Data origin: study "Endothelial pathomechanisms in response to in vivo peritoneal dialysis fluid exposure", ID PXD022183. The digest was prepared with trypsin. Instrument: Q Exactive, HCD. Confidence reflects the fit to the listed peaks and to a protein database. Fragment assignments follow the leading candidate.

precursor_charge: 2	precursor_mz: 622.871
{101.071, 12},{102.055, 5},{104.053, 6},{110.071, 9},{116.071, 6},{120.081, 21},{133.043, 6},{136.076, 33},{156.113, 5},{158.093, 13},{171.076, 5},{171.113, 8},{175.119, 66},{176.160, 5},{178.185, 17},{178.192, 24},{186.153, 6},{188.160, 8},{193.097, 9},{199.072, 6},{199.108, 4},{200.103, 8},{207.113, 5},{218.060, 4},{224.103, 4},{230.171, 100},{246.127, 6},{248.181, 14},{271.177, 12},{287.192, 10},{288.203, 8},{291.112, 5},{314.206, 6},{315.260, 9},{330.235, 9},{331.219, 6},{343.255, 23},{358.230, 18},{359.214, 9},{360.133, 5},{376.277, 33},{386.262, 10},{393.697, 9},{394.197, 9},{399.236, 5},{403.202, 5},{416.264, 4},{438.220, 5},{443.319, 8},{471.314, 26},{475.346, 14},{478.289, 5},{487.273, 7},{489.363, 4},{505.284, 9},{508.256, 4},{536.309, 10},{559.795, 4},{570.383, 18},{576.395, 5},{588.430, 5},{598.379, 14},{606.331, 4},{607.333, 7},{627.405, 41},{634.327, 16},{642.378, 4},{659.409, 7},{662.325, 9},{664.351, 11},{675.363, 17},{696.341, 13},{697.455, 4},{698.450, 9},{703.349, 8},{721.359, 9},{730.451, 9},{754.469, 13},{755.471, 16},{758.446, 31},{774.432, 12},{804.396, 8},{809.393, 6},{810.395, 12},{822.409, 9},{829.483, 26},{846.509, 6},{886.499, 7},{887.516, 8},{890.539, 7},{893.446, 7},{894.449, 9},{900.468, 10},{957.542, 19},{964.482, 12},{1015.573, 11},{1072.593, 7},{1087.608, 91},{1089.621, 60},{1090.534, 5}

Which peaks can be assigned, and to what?
175.119 y1 | 288.203 y2 | 416.264 y3 | 675.363 y6 | 774.432 y7 | 887.516 y8 | 287.192 b1 | 358.230 b2 | 471.314 b3 | 570.383 b4 | 627.405 b5 | 758.446 b6 | 829.483 b7 | 957.542 b8 | 158.093 y1-NH3 | 271.177 y2-NH3 | 399.236 y3-NH3 | 330.235 a2 | 443.319 a3 | 730.451 a6 | 101.071 imm. Q | 104.053 imm. M | 230.171 intact tag

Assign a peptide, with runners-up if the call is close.
* [TMT6plex]-GALVGMAQLR | high

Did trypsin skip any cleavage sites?
No, none.